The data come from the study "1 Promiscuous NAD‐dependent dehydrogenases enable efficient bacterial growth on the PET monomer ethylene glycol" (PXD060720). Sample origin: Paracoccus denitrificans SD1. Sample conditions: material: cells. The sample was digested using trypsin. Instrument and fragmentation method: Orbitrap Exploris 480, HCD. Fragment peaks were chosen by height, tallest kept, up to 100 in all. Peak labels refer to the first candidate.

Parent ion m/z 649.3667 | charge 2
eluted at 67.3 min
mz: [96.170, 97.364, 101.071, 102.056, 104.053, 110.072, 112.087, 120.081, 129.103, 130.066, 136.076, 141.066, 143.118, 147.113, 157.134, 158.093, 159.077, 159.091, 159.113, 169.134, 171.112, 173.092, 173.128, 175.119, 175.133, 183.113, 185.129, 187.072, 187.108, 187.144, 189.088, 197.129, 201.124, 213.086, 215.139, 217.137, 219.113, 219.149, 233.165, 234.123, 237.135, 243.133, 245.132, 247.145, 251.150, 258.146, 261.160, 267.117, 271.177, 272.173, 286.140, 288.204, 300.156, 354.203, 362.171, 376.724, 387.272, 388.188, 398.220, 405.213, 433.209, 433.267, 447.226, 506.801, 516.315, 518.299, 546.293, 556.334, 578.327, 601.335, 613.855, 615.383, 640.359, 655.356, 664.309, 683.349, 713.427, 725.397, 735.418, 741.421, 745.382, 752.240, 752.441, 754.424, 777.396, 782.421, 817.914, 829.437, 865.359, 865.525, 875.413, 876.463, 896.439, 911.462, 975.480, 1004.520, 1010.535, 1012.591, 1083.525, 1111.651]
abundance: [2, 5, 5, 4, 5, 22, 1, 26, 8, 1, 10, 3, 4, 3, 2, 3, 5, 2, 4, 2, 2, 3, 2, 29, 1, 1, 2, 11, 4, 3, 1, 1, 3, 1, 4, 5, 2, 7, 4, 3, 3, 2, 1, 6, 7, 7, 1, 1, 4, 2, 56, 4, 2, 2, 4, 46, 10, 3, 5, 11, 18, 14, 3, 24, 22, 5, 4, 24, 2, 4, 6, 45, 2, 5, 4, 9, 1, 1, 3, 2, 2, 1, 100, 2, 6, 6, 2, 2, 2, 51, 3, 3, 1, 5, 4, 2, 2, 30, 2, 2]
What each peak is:
175.119: y1
288.204: y2
387.272: y3
516.315: y4
615.383: y5
752.441: y6
376.724: y6(2+)
865.525: y7
433.267: y7(2+)
1012.591: y8
506.801: y8(2+)
556.334: y9(2+)
187.072: b2
286.140: b3
433.209: b4
546.293: b5
683.349: b6
782.421: b7
911.462: b8
1010.535: b9
158.093: y1-NH3
271.177: y2-NH3
735.418: y6-NH3
447.226: b8-H2O(2+)
159.077: a2
258.146: a3
405.213: a4
518.299: a5
655.356: a6
754.424: a7
640.359: precursor-H2O(2+)
219.149: VF-CO internal
233.165: FL-CO internal
237.135: HV internal
247.145: VF internal
251.150: LH internal
261.160: FL internal
362.171: DVF internal
398.220: FLH internal
102.056: immonium E
110.072: immonium H
112.087: immonium R-NH3
120.081: immonium F
Ranking:
- ADVFLHVEVLR, 99%
Explained intensity: 80%
Protein match: Cold-shock DNA-binding protein family (Pden_0859, A1B0C7)
Residues: 127-137
Protein's organism: Paracoccus denitrificans
Observed mass: 1296.719 Da